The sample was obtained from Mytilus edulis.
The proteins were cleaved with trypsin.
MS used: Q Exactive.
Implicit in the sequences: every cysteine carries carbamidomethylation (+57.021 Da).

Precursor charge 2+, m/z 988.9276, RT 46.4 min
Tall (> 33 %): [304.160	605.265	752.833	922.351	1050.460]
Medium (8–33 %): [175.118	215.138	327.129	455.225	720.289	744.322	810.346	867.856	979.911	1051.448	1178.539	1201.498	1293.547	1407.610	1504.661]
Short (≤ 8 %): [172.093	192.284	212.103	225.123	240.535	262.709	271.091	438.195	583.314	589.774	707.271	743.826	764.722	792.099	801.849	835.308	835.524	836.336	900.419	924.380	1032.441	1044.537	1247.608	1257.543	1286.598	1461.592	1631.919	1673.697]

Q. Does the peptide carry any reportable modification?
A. No, there is none to report.

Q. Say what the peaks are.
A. y1 at 175.118, internal PN at 212.103, a2 at 215.138, b2-18 at 225.123, y2 at 304.160, internal DPN at 327.129, internal PNDK at 455.225, internal PNDKK at 583.314, y9^2 at 589.774, y4 at 605.265, y5 at 720.289, y12-18^2 at 743.826, y12-17^2 at 744.322, y12^2 at 752.833, y13^2 at 810.346, y14^2 at 867.856, y7 at 922.351, precursor-18^2 at 979.911, y8-18 at 1032.441, y9 at 1178.539, b11 at 1257.543, y11 at 1407.610, y12 at 1504.661, b14 at 1673.697

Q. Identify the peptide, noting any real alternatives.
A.
  EIDDPNDKKSDDWDER (very strong)

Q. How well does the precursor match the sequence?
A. Taking 988.9270 as the calculated m/z, the error equals +0.6 ppm.